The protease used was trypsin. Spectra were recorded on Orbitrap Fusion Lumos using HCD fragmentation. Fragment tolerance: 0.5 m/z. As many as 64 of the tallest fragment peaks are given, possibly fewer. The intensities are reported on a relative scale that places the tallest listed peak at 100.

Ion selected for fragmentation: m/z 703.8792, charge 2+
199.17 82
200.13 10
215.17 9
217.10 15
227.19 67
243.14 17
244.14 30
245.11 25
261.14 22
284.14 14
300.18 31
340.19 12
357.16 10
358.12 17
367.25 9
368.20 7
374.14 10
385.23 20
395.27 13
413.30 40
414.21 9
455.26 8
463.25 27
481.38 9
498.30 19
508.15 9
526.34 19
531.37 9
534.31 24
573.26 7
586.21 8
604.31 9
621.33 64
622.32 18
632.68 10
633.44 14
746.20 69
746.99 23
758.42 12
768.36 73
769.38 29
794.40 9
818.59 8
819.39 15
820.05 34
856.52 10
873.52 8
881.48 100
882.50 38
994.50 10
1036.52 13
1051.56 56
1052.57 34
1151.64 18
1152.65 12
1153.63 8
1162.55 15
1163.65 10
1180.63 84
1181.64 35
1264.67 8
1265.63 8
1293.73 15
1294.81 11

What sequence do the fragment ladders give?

The precursor's neutral mass is 1405.744 Da, given m/z 703.8792 and charge 2+.

y ions read from the C-terminal end; the starting point is water plus a proton (19.018):
y2 261.14: +242.12 = possibly E + L/I, or K/Q + N (order not shown)
y4 463.25: +202.11 = possibly A + M, or C + V, or D + S, or T + T (order not shown)
y5 534.31: +71.06 = A
y6 621.33: +87.02 = S
y7 768.36: +147.03 = F
y8 881.48: +113.12 = L/I
y9 994.50: +113.02 = L/I
y10 1051.56: +57.06 = G
y11 1180.63: +129.07 = E
y12 1293.73: +113.10 = L/I
How far from the last y ion to MH+? 113.02 = L/I

The b ions, taken from the N-terminus, build up from a proton (1.007):
b2 227.19: +226.18 = possibly E + P, or L/I + L/I (order not shown)
b ion 413.30: +186.11 = possibly W, or A + D, or E + G, or S + V (order not shown)
b ion 526.34: +113.04 = L/I
b ion 873.52: +347.18 = a gap (residues unknown)

These singly charged ions give only part of the sequence: LLEGLLFSA[202.11][242.12]. I and L are not distinguished.

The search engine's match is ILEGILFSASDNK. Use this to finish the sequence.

The gap of 202.11 is SD, calculated 202.059.
The gap of 242.12 is NK, calculated 242.138.
Calculated mass 1405.745 Da; observed 1405.744 Da.

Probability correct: 0.99
Interpreted peaks:
881.48  y8
1180.63  y11
199.17  a2
768.36  y7
227.19  b2
621.33  y6
1051.56  y10
413.30  b4
882.50  y8 isotope
1181.64  y11 isotope
1052.57  y10 isotope
244.14  y2-NH3
769.38  y7 isotope
463.25  y4
534.31  y5
261.14  y2
385.23  a4
526.34  b5
622.32  y6 isotope
243.14  y2-H2O
1293.73  y12
395.27  b4-H2O
1294.81  y12 isotope
994.50  y9
604.31  y6-NH3
414.21  b4 isotope
873.52  b8